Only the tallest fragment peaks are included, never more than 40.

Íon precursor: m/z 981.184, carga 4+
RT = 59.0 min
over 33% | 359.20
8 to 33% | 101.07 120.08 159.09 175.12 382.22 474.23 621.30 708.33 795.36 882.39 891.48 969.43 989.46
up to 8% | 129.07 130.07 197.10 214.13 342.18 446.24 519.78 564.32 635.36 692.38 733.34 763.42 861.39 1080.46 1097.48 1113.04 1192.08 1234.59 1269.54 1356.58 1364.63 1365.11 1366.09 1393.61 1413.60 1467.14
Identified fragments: 175.12 -> y1 +R | 359.20 -> y3 +PS | 474.23 -> y4 +D | 621.30 -> y5 +F | 708.33 -> y6 +S | 795.36 -> y7 +S | 882.39 -> y8 +S | 969.43 -> y9 +S | 1097.48 -> y10 +Q | 1269.54 -> y12 +GD | 1356.58 -> y13 +S | 1413.60 -> y14 +G | 1393.61 -> y28++ | 1467.14 -> y29++ +F | 214.13 -> b2 +GR | 382.22 -> b4 +PA | 733.34 -> b7 +S[+79.9663]LA | 861.39 -> b9 +GA | 989.46 -> b10 +Q | 342.18 -> y3-NH3 | 1080.46 -> y10-NH3 | 197.10 -> b2-NH3 | 564.32 -> b6-H3PO4 | 635.36 -> b7-H3PO4 | 692.38 -> b8-H3PO4 | 763.42 -> b9-H3PO4 | 891.48 -> b10-H3PO4 | 446.24 -> b10-H3PO4++ | 519.78 -> b11-H3PO4++ | 1113.04 -> b24-H3PO4++ | 1234.59 -> b26-H3PO4++ | 129.07 -> AG internal | 101.07 -> imm. Q | 120.08 -> imm. F | 159.09 -> imm. W
Ranked matches:
#1 GRPAS[+79.9663]LAGAQFGGSGLEDRPSSGSWGSGDQSSSSFDPSR, high, 95%
PTMs: phosphorylation on S5; Molecular formula: C159H242N51O64P; Theoretical neutral mass: 3920.6987 Da; Bond coverage: 18 of 38; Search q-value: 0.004; Source protein: Transcription factor E2-alpha (TCF3, P15923); Taxon: Homo sapiens; Precursor neutral mass: 3920.707 Da

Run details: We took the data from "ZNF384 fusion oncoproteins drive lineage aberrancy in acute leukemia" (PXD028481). Sample: Homo sapiens. The sample was digested using trypsin. Fragment spectra were generated by HCD and measured on Q Exactive.